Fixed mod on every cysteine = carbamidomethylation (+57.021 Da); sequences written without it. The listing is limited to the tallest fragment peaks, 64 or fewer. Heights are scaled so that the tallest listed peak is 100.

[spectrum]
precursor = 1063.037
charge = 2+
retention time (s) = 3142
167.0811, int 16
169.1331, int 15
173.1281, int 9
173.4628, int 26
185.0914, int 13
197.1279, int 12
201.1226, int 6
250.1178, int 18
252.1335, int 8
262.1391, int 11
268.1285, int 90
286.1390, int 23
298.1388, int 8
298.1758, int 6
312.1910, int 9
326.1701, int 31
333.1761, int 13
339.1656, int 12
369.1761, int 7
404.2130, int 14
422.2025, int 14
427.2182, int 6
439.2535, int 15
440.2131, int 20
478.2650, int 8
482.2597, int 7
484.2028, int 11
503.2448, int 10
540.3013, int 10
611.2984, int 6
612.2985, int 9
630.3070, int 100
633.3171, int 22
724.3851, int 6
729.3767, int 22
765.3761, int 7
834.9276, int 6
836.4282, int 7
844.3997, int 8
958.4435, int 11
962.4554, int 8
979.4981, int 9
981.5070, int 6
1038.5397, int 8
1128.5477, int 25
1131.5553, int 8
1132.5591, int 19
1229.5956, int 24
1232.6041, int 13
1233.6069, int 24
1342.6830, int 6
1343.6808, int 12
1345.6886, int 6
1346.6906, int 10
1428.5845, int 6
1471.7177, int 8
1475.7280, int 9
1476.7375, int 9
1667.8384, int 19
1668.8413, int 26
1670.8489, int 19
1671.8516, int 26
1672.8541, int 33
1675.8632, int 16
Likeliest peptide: ATPSTPVEITGLNDVPEAADK (confident, 99%)
Modified residues: none
Calculated mass: 2124.0586 Da
Bonds covered: 12 of 20
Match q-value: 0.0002
Observed mass: 2124.059 Da
Residues whose order the peaks leave open: A1-T5, P6-V7, G11-L12, P16-E17, D20-K21
What each peak is: 262.1391 y_2 +DK | 333.1761 y_3 +A | 404.2130 y_4 +A | 630.3070 y_6 +PE | 729.3767 y_7 +V | 844.3997 y_8 +D | 958.4435 y_9 +N | 1128.5477 y_11 +GL | 1229.5956 y_12 +T | 1342.6830 y_13 +I | 1471.7177 y_14 +E | 1667.8384 y_16 +PV | 612.2985 y_6-H2O | 252.1335 b_3-H2O | 339.1656 b_4-H2O | 440.2131 b_5-H2O | 765.3761 b_8-H2O | 979.4981 b_10-H2O | 268.1285 TPS-H2O internal | 286.1390 TPS internal | 298.1388 PEA internal | 298.1758 TPV internal | 326.1701 PVE internal | 369.1761 PEAA internal | 427.2182 TPVE internal | 439.2535 PVEI internal | 482.2597 PSTPV internal | 484.2028 PEAAD internal | 540.3013 PVEIT internal | 611.2984 PSTPVE internal | 1668.8413 y_16 iso1

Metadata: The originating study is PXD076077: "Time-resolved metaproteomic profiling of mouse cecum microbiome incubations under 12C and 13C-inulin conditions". The proteins had been digested by trypsin. Acquired on Orbitrap Fusion with HCD.